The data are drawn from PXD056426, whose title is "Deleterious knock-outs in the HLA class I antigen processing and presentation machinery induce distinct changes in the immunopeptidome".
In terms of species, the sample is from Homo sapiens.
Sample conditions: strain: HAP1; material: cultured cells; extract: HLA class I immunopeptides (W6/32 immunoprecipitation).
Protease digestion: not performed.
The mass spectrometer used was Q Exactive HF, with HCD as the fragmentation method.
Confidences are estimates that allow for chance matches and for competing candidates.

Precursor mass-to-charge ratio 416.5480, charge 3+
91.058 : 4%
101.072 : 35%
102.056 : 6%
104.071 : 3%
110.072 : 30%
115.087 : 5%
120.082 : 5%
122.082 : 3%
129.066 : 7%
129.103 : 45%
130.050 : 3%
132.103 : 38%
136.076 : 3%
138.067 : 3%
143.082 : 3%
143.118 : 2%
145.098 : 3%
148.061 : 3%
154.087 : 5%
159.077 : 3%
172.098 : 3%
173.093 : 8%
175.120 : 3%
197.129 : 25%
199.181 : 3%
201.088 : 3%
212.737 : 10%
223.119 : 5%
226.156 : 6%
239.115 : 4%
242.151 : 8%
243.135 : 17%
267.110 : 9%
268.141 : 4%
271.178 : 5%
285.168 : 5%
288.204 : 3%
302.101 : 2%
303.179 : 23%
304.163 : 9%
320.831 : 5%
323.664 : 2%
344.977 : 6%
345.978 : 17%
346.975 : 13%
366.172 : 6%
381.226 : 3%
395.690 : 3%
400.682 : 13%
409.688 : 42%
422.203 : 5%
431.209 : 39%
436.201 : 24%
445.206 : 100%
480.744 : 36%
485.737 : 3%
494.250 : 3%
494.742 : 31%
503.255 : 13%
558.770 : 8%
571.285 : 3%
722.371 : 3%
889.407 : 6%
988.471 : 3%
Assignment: HENRHGSAVQI
Estimated confidence: 99%
Modified residues: none; Mass error: +4.4 ppm; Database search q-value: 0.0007; Source protein: Receptor-type tyrosine-protein phosphatase gamma (PTPRG, P23470); Observed mass: 1246.622 Da
Matched peaks:
- b8++, 445.206
- b7++, 409.688
- y1, 132.103
- immonium Q, 101.072
- b9++, 494.742
- immonium H, 110.072
- b8-H2O++, 436.201
- y2-NH3, 243.135
- b7-H2O++, 400.682
- b2, 267.110
- y2-H2O, 242.151
- b10++, 558.770
- immonium E, 102.056
- b6++, 366.172
- b8, 889.407
- a2, 239.115
- b9, 988.471
- b9-H2O++, 485.737
- int SA, 159.077